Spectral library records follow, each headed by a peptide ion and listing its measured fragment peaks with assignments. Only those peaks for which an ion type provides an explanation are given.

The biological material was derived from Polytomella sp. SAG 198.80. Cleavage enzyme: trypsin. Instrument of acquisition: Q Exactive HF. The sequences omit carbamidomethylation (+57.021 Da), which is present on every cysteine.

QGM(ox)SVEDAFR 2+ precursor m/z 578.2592
{120.081, 1} Imm-F
{158.093, 1} a(2)
{168.077, 5} b(2)-18
{175.119, 6} y(1)
{186.088, 1} b(2)
{305.160, 3} y(2)-17
{316.096, 18} b(3)-17
{322.188, 3} y(2)
{333.124, 2} b(3)
{376.198, 2} y(3)-17
{393.225, 27} y(3)
{403.129, 4} b(4)-17
{491.226, 2} y(4)-17
{508.252, 26} y(4)
{569.252, 15} prec-18^2+
{619.280, 15} y(5)-18
{637.294, 92} y(5)
{736.363, 45} y(6)
{805.378, 15} y(7)-18
{823.395, 100} y(7)
{906.432, 51} y(8)-64
{963.455, 32} y(9)-64
{970.428, 6} y(8)
Confidence: confident

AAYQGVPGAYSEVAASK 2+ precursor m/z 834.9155
{136.076, 2} Imm-Y
{285.156, 1} internal QGV
{292.129, 4} internal YQ
{349.150, 3} internal YQG
{363.164, 1} internal AYQ
{376.219, 2} y(4)
{389.180, 2} internal PGAY
{475.288, 3} y(5)
{476.210, 1} internal PGAYS
{491.221, 3} b(5)
{562.299, 2} a(6)
{572.276, 1} b(6)-18
{590.293, 1} b(6)
{605.254, 8} internal PGAYSE
{691.360, 3} y(7)
{854.418, 2} y(8)
{982.482, 2} y(10)
{1061.523, 6} y(11)-18
{1079.535, 100} y(11)
{1178.593, 5} y(12)
{1235.621, 13} y(13)
Confidence: confident